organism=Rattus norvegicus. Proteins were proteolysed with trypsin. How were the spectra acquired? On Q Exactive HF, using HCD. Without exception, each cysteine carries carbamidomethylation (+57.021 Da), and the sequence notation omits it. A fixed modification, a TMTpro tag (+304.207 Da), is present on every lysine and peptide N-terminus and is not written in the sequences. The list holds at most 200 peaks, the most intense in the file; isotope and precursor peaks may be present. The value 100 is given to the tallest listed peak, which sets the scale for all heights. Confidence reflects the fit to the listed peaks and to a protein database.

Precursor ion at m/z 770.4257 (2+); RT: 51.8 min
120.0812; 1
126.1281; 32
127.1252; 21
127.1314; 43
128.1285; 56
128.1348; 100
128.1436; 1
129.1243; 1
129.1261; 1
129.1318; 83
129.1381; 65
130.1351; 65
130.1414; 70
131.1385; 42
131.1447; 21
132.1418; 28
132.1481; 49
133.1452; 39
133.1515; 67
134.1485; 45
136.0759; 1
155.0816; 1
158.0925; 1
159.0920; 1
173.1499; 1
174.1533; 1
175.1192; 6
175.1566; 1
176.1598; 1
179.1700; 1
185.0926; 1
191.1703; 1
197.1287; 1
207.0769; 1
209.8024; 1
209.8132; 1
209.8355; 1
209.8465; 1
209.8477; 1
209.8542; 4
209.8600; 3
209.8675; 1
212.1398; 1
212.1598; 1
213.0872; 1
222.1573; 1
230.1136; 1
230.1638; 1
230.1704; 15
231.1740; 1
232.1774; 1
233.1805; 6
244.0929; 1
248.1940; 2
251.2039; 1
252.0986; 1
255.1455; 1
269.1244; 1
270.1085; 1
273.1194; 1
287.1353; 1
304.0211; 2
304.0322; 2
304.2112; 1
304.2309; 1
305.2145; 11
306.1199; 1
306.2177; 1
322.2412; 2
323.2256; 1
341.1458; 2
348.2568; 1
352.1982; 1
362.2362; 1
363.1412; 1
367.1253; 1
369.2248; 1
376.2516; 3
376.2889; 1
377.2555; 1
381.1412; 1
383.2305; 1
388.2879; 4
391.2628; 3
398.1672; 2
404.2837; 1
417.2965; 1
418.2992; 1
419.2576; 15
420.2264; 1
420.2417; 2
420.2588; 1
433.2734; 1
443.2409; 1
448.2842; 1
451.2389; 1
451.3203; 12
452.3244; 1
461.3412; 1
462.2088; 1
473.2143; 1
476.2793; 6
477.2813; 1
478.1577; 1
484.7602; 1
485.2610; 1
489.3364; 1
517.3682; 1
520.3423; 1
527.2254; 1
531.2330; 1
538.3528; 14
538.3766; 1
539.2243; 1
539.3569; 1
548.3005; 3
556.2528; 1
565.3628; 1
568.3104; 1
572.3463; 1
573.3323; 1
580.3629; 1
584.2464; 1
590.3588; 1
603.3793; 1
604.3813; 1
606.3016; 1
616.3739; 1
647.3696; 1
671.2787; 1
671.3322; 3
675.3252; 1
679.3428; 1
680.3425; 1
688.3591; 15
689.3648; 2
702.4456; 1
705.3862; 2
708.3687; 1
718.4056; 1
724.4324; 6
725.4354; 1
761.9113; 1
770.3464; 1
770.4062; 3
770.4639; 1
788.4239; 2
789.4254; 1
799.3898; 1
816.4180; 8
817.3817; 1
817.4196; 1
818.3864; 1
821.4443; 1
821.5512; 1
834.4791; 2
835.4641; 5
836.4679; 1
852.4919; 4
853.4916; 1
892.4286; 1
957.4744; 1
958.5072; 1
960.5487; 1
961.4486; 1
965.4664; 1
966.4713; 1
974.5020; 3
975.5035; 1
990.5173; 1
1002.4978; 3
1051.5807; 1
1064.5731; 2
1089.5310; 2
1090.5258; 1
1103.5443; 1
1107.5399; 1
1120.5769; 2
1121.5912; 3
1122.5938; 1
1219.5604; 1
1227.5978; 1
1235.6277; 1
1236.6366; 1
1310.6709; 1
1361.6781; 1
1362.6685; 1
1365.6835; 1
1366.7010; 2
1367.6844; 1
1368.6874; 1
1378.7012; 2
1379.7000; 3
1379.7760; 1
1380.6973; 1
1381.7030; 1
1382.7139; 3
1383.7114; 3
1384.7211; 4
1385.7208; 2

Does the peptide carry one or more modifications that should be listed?
No.

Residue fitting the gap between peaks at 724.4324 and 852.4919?
The match is glutamine (Q): gap 128.0595, residue mass 128.0586.

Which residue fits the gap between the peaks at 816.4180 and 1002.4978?
The difference is 186.0798, which corresponds to tryptophan (W), residue mass 186.0793.

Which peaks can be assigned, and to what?
126.1281 tag reporter, 127.1252 tag reporter, 127.1314 tag reporter, 128.1285 tag reporter, 128.1348 tag reporter, 129.1243 tag reporter, 129.1261 tag reporter, 129.1318 tag reporter, 129.1381 tag reporter, 130.1351 tag reporter, 130.1414 tag reporter, 131.1385 tag reporter, 131.1447 tag reporter, 132.1418 tag reporter, 132.1481 tag reporter, 133.1452 tag reporter, 133.1515 tag reporter, 134.1485 tag reporter, 155.0816 int GP, 159.0920 W immonium, 185.0926 int PD-CO, 213.0872 int PD, 244.0929 int DQ, 270.1085 int GPD, 305.2145 intact tag, 306.2177 intact tag 13C, 341.1458 int PDQ, 391.2628 a1+, 398.1672 int GPDQ, 419.2576 b1+, 420.2588 b1+ 13C, 448.2842 a2+, 451.3203 y1+, 452.3244 y1+ 13C, 476.2793 b2+, 477.2813 b2+ 13C, 520.3423 y2-H2O+, 527.2254 int PDQW, 538.3528 y2+, 539.3569 y2+ 13C, 573.3323 b3+, 671.3322 b4-NH3+, 688.3591 b4+, 689.3648 b4+ 13C, 724.4324 y3+, 725.4354 y3+ 13C, 761.9113 precursor-NH3++, 788.4239 a5+, 789.4254 a5+ 13C, 799.3898 b5-NH3+, 816.4180 b5+, 817.4196 b5+ 13C, 834.4791 y4-H2O+, 835.4641 y4-NH3+, 836.4679 y4-NH3+ 13C, 852.4919 y4+, 853.4916 y4+ 13C, 974.5020 a6+, 975.5035 a6+ 13C, 1002.4978 b6+, 1064.5731 y6+, 1089.5310 b7+, 1090.5258 b7+ 13C, 1121.5912 y7+, 1122.5938 y7+ 13C

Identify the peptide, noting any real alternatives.
NGPDQWSK, probability 99%
Probable second peptide in the scan: DQVANSAFVER/2 at m/z 770.41, with 175.1192 y1+, 548.3005 b2+, 647.3696 b3+, 708.3687 y6+, 718.4056 b4+, 990.5173 b7+, 1120.5769 y10+